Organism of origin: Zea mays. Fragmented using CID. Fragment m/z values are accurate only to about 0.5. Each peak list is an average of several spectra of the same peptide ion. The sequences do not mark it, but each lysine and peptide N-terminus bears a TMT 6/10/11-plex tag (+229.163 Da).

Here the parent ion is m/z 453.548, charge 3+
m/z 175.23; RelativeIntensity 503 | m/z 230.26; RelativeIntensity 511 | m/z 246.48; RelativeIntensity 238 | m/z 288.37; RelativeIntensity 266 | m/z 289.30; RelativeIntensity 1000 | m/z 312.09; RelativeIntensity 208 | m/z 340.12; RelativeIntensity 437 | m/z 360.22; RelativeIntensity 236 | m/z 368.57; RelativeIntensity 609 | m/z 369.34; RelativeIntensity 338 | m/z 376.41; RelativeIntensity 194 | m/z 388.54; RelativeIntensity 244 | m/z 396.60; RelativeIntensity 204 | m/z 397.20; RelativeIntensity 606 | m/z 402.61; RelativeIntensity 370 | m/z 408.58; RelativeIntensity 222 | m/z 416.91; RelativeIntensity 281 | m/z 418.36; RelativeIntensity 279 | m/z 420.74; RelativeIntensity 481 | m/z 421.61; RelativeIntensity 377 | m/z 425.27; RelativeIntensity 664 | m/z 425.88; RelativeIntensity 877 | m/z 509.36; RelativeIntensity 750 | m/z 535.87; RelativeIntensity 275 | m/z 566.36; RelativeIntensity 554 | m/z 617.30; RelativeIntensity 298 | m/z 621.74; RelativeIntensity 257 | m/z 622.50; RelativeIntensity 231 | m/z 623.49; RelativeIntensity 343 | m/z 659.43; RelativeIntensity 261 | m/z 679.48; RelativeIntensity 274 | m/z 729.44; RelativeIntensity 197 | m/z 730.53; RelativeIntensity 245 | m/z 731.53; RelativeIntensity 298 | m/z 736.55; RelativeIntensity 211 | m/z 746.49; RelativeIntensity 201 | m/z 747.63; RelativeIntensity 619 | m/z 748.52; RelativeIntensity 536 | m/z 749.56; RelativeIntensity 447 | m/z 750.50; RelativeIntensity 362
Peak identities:
175.23 → y1+
289.30 → y3+
509.36 → y5+
566.36 → y6+
623.49 → y7+
679.48 → b5+
736.55 → b6+
397.20 → b7++
425.88 → b8++
535.87 → b10++
388.54 → b7-H2O++
416.91 → b8-H2O++
Rank 1: DGGYGGGGGYGGR
Confidence in the match: near certain, 99%
Lower-ranked matches: none found
Chemical formula: C54[13C]4H84N17[15N]O20 | Monoisotopic mass: 1357.6214 Da | Explained intensity: 38% | Bond coverage: 6 of 12 | Protein: Glycine-rich RNA-binding, abscisic acid-inducible protein (RAB15, P10979) | Residues whose order the peaks leave open: D1-G5, G9-Y10